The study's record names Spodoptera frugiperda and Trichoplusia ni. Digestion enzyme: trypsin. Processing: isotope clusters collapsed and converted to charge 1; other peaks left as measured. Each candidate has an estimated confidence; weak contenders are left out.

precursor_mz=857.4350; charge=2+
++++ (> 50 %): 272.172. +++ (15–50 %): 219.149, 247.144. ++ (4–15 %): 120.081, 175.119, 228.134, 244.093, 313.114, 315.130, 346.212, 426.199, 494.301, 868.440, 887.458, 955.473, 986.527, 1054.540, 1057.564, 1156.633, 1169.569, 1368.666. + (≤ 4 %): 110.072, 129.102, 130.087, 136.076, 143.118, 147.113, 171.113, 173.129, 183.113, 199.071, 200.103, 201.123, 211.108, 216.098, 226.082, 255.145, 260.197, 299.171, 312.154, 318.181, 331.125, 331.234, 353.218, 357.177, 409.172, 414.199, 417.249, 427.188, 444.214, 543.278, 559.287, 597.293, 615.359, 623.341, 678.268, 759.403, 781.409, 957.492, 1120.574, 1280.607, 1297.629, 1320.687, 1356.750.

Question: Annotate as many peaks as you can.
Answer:
- 147.113: y_1 +K
- 260.197: y_2 +L
- 331.234: y_3 +A
- 494.301: y_4 +Y
- 623.341: y_5 +E
- 781.409: y_7 +GT
- 868.440: y_8 +S
- 955.473: y_9 +S
- 1054.540: y_10 +V
- 1169.569: y_11 +D
- 1297.629: y_12 +Q
- 1368.666: y_13 +A
- 247.144: b_2 +VF
- 346.212: b_3 +V
- 417.249: b_4 +A
- 759.403: b_7 +QDV
- 129.102: y_1-H2O
- 130.087: y_1-NH3
- 1280.607: y_12-NH3
- 219.149: a_2
- 299.171: internal-VAQ
- 315.130: internal-AQD
- 318.181: internal-FVA
- 414.199: internal-VAQD
- 120.081: immonium F
- 136.076: immonium Y

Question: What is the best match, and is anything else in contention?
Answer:
* VFVAQDVSSGTEYALK, near certain

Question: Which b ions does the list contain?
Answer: b2, b3, b4 and b7.

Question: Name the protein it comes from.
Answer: Cyclin-G-associated kinase (LOC118262157, A0A9R0E2S4, Spodoptera frugiperda), residues 50 to 65 (other genes whose proteins hold it: 2).

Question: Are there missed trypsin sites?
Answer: Missed sites: 0.